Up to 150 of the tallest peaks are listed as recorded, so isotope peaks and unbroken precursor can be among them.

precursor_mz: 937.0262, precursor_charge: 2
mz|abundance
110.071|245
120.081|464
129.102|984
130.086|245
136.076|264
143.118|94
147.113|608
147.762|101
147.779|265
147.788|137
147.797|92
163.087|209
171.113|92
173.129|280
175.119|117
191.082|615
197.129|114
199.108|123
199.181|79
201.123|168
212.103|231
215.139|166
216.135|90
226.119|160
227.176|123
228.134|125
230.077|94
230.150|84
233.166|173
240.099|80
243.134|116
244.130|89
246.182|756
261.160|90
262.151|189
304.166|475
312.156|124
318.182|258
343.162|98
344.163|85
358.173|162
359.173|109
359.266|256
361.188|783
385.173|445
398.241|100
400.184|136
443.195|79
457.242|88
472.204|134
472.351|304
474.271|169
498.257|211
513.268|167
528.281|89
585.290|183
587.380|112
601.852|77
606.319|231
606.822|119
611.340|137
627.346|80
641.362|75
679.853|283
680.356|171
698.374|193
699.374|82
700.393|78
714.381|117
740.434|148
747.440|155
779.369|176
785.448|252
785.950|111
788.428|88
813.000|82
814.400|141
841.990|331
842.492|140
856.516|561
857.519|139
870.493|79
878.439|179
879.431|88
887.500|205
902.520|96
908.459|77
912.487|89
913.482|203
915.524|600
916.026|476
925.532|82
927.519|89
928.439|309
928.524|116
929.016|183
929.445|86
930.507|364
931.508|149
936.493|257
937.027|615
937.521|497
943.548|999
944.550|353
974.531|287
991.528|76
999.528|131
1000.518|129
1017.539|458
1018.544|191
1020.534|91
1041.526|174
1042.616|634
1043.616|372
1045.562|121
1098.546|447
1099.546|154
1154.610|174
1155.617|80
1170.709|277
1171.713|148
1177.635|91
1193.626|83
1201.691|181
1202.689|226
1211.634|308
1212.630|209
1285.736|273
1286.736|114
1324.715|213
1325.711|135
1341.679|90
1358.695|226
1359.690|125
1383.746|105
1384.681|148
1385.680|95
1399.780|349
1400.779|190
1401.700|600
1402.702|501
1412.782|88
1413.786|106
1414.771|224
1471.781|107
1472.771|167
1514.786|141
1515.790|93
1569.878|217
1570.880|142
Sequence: (+42.01)-FLGLN(+0.98)DKVSPTADLIVK
Est. probability: 0.70
Other possibilities: (+42.01)-FLGLNDKVSPTADLIVK with an M+1 precursor [0.20]
Precursor neutral mass: 1872.038 Da
Fragment matches, assuming the first: y1 +K 147.11; y2 +V 246.18; y3 +I 359.27; y4 +L 472.35; y5 +D 587.38; y8 +PTA 856.52; y9 +S 943.55; y10 +V 1042.62; y11 +K 1170.71; y12 +D 1285.74; b9 1017.54; b13 1401.70; b14 +L 1514.79; y1-H2O 129.10; y1-NH3 130.09; y9-H2O 925.53; y13-NH3 1383.75; b7-NH3 814.40; b8-H2O 912.49; b8-NH3++ 457.24; b9-H2O 999.53; b13-NH3 1384.68; precursor++ 937.03; int(PTAD) 385.17; int(PTADL) 498.26; int(PTADLI) 611.34; imm F 120.08; y8 M+1 857.52; precursor++ M+1 937.52; y9 M+1 944.55; b9-H2O M+1 1000.52; b9 M+1 1018.54; y10 M+1 1043.62; y11 M+1 1171.71; y12 M+1 1286.74; b13-NH3 M+1 1385.68; b13 M+1 1402.70; b14 M+1 1515.79

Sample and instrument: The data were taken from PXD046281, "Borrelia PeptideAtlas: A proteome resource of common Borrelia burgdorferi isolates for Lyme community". The biological material was derived from Borreliella burgdorferi. Sample details: run type: fraction series; strain: B31-5A4; extract: total proteome, high pH reversed-phase fractionation; fraction: fraction 9.